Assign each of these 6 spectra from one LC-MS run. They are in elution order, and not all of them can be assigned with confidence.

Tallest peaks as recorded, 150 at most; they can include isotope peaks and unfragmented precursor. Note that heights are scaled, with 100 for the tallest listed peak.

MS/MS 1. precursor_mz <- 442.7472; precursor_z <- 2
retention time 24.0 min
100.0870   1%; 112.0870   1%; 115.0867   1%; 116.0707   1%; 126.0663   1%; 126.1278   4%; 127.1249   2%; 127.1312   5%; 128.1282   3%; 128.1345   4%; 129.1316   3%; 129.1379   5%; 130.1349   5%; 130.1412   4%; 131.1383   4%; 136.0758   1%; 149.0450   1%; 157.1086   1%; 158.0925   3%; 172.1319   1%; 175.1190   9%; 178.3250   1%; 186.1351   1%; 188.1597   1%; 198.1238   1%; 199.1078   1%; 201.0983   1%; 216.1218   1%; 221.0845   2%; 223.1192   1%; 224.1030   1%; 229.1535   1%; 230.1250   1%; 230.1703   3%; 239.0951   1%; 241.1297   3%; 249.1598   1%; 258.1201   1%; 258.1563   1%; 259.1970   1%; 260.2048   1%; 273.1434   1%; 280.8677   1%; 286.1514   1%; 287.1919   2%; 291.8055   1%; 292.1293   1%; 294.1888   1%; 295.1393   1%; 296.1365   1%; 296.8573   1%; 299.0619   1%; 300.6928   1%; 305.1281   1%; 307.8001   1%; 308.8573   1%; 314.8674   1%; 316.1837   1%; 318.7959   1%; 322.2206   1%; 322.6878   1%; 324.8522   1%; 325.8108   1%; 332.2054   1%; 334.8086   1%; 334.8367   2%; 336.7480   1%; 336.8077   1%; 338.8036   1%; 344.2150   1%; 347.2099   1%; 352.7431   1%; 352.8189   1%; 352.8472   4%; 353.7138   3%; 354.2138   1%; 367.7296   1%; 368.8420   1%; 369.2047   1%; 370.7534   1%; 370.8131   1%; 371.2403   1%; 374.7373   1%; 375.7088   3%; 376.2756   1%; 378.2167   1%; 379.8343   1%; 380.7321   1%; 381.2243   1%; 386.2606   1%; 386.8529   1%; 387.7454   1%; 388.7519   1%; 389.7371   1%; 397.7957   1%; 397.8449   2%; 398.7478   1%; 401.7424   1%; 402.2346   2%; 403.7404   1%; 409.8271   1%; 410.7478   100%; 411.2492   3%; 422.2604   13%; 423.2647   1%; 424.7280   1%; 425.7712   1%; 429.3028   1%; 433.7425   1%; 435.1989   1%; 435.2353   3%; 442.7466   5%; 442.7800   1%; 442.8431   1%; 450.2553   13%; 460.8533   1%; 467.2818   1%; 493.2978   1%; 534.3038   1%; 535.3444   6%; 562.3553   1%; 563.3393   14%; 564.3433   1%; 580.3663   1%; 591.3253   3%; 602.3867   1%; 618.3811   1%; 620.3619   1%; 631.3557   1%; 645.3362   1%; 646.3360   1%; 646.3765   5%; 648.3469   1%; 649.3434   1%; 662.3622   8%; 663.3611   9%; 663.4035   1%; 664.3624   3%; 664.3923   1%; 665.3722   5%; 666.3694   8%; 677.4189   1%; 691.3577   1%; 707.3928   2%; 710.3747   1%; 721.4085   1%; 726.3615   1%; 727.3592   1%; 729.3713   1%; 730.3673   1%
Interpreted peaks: -
Suggested sequence: unassigned

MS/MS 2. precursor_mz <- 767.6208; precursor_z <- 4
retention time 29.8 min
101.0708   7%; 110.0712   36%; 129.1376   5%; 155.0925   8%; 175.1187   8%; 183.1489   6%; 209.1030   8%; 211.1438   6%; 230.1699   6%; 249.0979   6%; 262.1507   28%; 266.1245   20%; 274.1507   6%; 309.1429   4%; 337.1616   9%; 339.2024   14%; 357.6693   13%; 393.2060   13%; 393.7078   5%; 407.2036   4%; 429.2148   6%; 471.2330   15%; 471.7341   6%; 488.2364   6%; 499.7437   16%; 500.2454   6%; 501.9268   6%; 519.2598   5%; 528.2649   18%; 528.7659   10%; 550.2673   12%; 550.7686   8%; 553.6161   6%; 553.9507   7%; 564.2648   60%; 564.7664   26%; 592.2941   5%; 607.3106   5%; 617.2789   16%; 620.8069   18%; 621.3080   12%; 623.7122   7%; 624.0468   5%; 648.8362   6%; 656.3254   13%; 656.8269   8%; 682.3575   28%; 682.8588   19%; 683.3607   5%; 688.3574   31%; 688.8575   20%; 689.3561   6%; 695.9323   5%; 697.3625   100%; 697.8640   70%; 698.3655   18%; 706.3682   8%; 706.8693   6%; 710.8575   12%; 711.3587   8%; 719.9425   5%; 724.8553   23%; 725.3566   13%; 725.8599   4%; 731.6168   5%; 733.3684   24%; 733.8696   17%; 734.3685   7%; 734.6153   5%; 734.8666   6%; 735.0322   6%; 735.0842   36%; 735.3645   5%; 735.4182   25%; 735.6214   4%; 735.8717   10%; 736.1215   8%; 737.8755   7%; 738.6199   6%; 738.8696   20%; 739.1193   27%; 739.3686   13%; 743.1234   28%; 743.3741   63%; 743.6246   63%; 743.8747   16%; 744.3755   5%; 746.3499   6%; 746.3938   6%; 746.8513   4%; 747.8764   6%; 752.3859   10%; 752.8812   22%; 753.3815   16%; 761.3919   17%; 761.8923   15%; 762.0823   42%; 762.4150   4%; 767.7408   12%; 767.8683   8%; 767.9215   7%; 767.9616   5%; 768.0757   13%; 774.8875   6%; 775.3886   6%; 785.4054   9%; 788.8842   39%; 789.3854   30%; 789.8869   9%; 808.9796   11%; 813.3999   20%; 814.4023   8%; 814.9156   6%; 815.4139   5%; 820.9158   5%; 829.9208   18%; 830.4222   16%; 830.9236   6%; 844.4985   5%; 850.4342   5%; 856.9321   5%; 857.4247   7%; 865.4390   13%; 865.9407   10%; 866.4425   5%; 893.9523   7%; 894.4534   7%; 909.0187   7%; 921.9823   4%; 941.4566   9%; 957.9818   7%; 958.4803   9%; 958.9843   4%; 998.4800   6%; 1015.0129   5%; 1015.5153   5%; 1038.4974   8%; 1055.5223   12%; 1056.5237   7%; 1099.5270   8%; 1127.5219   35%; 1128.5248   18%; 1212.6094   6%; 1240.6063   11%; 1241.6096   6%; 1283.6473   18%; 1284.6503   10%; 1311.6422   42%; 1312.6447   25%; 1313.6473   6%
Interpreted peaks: -
Suggested sequence: not identified

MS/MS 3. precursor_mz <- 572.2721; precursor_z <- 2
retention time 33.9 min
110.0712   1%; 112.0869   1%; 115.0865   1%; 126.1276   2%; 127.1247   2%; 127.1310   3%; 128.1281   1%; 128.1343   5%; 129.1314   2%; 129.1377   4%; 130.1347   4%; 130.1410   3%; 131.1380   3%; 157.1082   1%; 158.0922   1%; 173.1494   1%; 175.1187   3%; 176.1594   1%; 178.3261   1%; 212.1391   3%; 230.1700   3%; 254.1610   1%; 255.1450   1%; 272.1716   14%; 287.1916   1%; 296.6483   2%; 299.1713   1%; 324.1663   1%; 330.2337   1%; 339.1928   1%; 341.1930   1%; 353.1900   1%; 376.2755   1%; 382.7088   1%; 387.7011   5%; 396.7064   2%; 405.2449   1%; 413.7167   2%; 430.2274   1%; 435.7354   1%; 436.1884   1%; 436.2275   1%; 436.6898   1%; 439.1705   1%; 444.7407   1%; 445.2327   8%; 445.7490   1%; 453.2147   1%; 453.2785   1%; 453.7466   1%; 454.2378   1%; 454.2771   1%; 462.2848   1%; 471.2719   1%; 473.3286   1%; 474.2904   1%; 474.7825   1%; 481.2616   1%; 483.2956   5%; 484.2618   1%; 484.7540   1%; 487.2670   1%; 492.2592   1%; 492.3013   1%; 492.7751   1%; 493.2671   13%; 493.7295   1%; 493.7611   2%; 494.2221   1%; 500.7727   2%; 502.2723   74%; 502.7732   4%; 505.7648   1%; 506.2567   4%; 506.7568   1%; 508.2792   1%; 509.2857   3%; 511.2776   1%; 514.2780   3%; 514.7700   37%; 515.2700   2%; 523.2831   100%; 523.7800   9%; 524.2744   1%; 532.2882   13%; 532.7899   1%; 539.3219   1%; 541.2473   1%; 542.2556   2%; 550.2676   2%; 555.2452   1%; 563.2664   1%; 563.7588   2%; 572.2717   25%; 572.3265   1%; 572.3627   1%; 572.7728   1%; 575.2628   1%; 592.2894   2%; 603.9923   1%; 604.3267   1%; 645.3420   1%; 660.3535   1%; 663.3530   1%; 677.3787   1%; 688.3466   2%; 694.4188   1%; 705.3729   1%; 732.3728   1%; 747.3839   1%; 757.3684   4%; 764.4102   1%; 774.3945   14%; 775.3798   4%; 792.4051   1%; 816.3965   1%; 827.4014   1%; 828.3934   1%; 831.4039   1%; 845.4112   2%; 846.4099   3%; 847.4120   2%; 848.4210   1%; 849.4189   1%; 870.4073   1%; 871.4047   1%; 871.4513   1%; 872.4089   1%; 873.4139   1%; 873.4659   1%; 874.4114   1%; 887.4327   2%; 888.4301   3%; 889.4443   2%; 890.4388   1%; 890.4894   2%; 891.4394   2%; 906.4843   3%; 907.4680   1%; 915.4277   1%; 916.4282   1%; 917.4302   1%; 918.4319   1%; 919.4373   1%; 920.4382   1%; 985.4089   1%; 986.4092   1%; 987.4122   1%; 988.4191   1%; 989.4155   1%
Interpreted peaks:
112.0869 immonium R-NH3
126.1276 reporter
127.1247 reporter
127.1310 reporter
128.1281 reporter
128.1343 reporter
129.1314 reporter
129.1377 reporter
130.1347 reporter
130.1410 reporter
131.1380 reporter
157.1082 y1-H2O
158.0922 y1-NH3
175.1187 y1
230.1700 intact tag
254.1610 y2-H2O
255.1450 y2-NH3
272.1716 y2
287.1916 b1
341.1930 y3-H3PO4
353.1900 b4^2
387.7011 b5-H3PO4^2
436.1884 b2
436.2275 b6-H3PO4^2
439.1705 y3
454.2771 y4-H3PO4
523.2831 precursor-H3PO4^2
523.7800 precursor-H3PO4^2 M+1
563.2664 precursor-H2O^2
563.7588 precursor-NH3^2
572.2717 precursor^2
572.7728 precursor^2 M+1
575.2628 b3-NH3
592.2894 b3
677.3787 a4
688.3466 b4-NH3
705.3729 b4
774.3945 b5-H3PO4
871.4513 b6-H3PO4
Suggested sequence: [TMT6plex]-GC[Methylthio]RLS[Phospho]PR - 0.75

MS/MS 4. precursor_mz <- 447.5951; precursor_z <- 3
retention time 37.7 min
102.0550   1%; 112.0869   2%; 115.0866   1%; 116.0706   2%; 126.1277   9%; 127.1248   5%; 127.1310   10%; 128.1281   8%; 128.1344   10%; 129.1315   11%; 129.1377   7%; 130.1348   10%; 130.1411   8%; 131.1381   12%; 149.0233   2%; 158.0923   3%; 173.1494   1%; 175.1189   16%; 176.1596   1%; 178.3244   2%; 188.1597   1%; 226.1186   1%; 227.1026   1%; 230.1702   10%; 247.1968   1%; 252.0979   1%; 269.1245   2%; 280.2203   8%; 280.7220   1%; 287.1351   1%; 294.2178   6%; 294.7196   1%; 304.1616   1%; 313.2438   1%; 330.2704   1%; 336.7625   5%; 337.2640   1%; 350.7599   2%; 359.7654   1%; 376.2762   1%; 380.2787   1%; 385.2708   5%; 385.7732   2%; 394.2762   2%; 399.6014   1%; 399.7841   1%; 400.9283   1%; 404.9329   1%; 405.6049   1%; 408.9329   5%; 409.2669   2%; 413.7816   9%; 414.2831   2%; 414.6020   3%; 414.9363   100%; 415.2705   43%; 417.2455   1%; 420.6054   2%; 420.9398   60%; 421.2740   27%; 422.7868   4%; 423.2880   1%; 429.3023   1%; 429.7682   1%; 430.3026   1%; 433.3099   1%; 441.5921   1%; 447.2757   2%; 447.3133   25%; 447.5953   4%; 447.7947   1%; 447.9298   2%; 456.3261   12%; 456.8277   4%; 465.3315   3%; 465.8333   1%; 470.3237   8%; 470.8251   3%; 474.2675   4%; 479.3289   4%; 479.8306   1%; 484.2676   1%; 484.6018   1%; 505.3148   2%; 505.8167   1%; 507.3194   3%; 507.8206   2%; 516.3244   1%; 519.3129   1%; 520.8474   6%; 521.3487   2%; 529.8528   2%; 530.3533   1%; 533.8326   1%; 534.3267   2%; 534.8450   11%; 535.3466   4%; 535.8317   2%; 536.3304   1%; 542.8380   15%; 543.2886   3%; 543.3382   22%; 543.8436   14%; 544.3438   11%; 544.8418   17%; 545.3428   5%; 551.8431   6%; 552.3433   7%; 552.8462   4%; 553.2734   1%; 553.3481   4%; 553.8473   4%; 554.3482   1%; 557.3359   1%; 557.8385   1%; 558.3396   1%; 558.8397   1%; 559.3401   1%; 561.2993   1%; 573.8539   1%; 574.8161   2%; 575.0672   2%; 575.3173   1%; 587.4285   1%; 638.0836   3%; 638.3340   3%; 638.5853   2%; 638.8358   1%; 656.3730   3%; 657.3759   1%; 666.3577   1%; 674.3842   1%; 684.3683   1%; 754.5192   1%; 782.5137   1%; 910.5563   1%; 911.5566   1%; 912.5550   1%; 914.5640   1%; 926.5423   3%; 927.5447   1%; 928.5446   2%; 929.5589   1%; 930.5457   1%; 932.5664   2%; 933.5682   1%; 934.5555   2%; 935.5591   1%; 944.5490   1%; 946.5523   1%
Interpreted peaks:
102.0550 immonium E
112.0869 immonium R-NH3
126.1277 reporter
127.1248 reporter
127.1310 reporter
128.1281 reporter
128.1344 reporter
129.1315 reporter
129.1377 reporter
130.1348 reporter
130.1411 reporter
131.1381 reporter
158.0923 y1-NH3
175.1189 y1
230.1702 intact tag
287.1351 y2-NH3
294.2178 b1^2
294.7196 b1^2 M+1
304.1616 y2
350.7599 b2^2
385.2708 b3-H3PO4^2
385.7732 b3-H3PO4^2 M+1
413.7816 b4-H3PO4^2
414.2831 b4-H3PO4^2 M+1
414.9363 precursor-H3PO4^3
415.2705 precursor-H3PO4^3 M+1
417.2455 y3
441.5921 precursor-H2O^3
447.5953 precursor^3
447.9298 precursor^3 M+1
470.3237 b5-H3PO4^2
470.8251 b5-H3PO4^2 M+1
474.2675 y4
519.3129 b5^2
534.8450 b6-H3PO4^2
535.3466 b6-H3PO4^2 M+1
543.2886 y5-H3PO4
587.4285 b1
656.3730 y6-H3PO4
657.3759 y6-H3PO4 M+1
Suggested sequence: [TMT6plex]-K[TMT6plex]LS[Phospho]GLER - 0.95
Monoisotopic mass: 1339.7630 Da
Backbone bonds with an ion: 6 of 6
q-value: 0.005

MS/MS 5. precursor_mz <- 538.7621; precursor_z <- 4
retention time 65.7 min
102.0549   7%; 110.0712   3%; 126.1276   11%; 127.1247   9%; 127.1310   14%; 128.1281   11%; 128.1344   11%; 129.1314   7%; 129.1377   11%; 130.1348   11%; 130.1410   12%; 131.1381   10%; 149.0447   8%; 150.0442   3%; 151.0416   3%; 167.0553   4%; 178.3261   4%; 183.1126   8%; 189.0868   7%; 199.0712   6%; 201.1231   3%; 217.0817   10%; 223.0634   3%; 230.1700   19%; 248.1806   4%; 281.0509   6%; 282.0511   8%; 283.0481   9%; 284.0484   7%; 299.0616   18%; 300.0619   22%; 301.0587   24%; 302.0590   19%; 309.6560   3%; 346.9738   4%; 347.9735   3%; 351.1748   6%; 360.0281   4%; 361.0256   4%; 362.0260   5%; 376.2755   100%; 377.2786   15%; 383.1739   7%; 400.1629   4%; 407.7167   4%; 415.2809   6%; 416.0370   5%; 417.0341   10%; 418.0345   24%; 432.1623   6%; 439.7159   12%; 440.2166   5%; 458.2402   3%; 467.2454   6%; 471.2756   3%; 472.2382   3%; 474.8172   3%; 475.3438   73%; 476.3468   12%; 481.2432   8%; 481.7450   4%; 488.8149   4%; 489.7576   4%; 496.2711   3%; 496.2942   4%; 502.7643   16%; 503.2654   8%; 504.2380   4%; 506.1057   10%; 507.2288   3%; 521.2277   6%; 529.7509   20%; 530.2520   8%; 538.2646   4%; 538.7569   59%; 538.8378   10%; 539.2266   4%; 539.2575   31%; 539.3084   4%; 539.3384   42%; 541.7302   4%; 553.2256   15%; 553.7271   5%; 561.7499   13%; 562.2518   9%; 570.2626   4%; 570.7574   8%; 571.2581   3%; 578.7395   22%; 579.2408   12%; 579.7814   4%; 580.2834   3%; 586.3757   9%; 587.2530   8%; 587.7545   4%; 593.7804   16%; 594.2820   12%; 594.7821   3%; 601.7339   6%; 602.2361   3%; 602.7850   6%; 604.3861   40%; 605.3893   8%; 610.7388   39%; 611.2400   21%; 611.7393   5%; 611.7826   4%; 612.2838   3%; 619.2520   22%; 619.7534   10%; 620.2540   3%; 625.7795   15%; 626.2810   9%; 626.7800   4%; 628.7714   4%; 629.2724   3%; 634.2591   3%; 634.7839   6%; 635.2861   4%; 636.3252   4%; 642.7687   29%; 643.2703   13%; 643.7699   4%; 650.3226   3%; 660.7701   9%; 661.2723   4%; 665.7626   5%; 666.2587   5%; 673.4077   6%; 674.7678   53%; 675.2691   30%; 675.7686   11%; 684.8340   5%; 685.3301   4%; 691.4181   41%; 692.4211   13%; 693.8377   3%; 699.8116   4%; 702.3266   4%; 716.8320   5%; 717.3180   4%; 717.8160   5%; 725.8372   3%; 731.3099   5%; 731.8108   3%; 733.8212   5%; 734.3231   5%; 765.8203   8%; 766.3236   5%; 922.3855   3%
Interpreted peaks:
102.0549 immonium E
126.1276 reporter
127.1247 reporter
127.1310 reporter
128.1281 reporter
128.1344 reporter
129.1314 reporter
129.1377 reporter
130.1348 reporter
130.1410 reporter
131.1381 reporter
183.1126 LS-H2O internal
189.0868 SE-CO internal
199.0712 SE-H2O internal
201.1231 LS internal
217.0817 SE internal
230.1700 intact tag
376.2755 y1
377.2786 y1 M+1
383.1739 b4-H3PO4^2
432.1623 b4^2
439.7159 b5-H3PO4^2
440.2166 b5-H3PO4^2 M+1
475.3438 y2
476.3468 y2 M+1
504.2380 b6-H3PO4^2
553.2256 b6^2
553.7271 b6^2 M+1
561.7499 b7-H3PO4^2
562.2518 b7-H3PO4^2 M+1
586.3757 y3-H2O
601.7339 b7-H2O^2
602.2361 b7-H2O^2 M+1
604.3861 y3
605.3893 y3 M+1
610.7388 b7^2
611.2400 b7^2 M+1
611.7393 b7^2 M+2
625.7795 b8-H3PO4^2
626.2810 b8-H3PO4^2 M+1
626.7800 b8-H3PO4^2 M+2
665.7626 b8-H2O^2
666.2587 b8-H2O^2 M+1
673.4077 y4-H2O
674.7678 b8^2
675.2691 b8^2 M+1
675.7686 b8^2 M+2
691.4181 y4
692.4211 y4 M+1
725.8372 b10-H3PO4^2
731.3099 b9^2
731.8108 b9^2 M+1
765.8203 b10-H2O^2
766.3236 b10-H2O^2 M+1
Suggested sequence: [TMT6plex]-M[Oxidation]C[Methylthio]RT[Phospho]LEDQLSEVK[TMT6plex] - 0.99
Monoisotopic mass: 2151.0181 Da
Backbone bonds with an ion: 8 of 12
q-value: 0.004
From protein: Myosin-4 (Myh4, Q5SX39)

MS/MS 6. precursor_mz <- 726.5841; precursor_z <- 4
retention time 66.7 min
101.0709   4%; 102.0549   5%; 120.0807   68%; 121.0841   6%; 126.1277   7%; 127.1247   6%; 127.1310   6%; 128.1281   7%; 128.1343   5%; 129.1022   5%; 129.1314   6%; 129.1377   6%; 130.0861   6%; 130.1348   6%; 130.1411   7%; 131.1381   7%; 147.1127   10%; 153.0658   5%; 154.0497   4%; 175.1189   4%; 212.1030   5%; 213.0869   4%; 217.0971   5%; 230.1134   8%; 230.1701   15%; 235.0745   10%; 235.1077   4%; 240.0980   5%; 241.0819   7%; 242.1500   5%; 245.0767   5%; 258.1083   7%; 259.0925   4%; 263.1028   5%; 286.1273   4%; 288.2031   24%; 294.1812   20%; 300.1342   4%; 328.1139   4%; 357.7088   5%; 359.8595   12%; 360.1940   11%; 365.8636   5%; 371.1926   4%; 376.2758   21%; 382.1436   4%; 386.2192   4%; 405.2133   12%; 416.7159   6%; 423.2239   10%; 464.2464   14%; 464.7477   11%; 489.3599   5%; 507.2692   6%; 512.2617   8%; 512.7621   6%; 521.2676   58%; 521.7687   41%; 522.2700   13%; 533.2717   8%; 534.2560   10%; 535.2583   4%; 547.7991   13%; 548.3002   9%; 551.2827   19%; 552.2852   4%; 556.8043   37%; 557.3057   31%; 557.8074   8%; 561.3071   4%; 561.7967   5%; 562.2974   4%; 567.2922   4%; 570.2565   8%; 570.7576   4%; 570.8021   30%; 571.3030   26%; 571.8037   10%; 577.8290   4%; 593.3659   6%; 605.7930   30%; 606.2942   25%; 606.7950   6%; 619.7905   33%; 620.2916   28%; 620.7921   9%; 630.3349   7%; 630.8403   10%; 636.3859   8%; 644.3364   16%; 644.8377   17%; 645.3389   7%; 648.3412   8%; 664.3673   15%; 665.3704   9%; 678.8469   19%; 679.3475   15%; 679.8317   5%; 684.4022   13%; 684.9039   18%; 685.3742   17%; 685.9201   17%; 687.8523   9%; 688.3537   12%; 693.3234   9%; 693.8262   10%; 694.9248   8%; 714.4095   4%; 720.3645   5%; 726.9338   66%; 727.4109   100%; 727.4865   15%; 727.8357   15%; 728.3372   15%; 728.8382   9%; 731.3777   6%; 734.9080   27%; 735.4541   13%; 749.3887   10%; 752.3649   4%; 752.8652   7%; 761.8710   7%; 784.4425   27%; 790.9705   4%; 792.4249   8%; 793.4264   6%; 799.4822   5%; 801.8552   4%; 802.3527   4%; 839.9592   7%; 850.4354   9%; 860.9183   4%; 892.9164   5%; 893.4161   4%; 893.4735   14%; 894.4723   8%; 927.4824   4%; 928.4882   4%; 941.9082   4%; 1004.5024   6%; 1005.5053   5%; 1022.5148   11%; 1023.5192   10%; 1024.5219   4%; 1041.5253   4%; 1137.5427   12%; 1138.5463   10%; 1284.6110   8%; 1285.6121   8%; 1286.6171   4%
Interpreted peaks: -
Suggested sequence: no confident match

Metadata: Source organism: Mus musculus. Sample details: strain: C57BL/6J; material: quadriceps muscle; extract: TiO2 phosphopeptide enrichment (acetyl-lysine flow-through); sex: male; mixed groups: young, aged, aged + Corylin, pooled reference. Enzyme used for proteolysis: trypsin. These spectra were measured on Orbitrap Fusion Lumos.